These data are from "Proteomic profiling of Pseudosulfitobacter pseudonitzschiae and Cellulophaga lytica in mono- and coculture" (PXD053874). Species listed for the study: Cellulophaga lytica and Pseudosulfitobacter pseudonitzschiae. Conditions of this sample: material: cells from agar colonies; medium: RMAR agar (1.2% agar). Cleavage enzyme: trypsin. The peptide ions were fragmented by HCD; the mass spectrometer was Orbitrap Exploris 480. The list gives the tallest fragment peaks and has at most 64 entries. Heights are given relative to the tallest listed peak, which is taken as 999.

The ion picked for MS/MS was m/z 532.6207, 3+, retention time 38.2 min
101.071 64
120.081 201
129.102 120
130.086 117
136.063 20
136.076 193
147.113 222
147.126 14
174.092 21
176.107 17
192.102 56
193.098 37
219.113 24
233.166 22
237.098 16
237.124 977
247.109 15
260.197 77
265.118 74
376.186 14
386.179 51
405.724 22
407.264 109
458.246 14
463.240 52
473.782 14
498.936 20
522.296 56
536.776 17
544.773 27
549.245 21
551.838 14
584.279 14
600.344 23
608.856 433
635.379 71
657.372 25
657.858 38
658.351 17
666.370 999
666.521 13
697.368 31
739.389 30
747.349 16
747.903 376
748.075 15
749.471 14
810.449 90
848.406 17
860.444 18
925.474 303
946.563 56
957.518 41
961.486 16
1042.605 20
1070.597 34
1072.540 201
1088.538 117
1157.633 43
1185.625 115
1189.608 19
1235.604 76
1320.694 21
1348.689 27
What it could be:
  TYDNRPTLLDFIK (prob. 0.99)
Formula: C73H114N18O22
Theoretical neutral mass: 1594.8355 Da
Precursor mass error: +3.0 ppm
Intensity explained: 73%
Bonds covered: 12 of 12
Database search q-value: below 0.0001
Protein match: Transcriptional regulator, AraC family (Celly_0454, F0R9G7)
Location: 133-145
Precursor neutral mass: 1594.840 Da
Interpreted peaks:
m/z 120.08: imm F
m/z 129.10: y1-H2O
m/z 130.09: y1-NH3
m/z 136.08: imm Y
m/z 147.11: y1
m/z 237.12: a2
m/z 247.11: b2-H2O
m/z 260.20: y2
m/z 265.12: b2
m/z 376.19: int. LDF
m/z 386.18: int. DNR
m/z 407.26: y3
m/z 473.78: y8++
m/z 498.94: y12+++
m/z 522.30: y4
m/z 549.25: int. YDNR
m/z 551.84: y9++
m/z 600.34: y10-NH3++
m/z 608.86: y10++
m/z 635.38: y5
m/z 657.37: y11-H2O++
m/z 657.86: y11-NH3++
m/z 666.37: y11++
m/z 739.39: y12-NH3++
m/z 747.35: b6
m/z 747.90: y12++
m/z 848.41: b7
m/z 946.56: y8
m/z 961.49: b8
m/z 1189.61: b10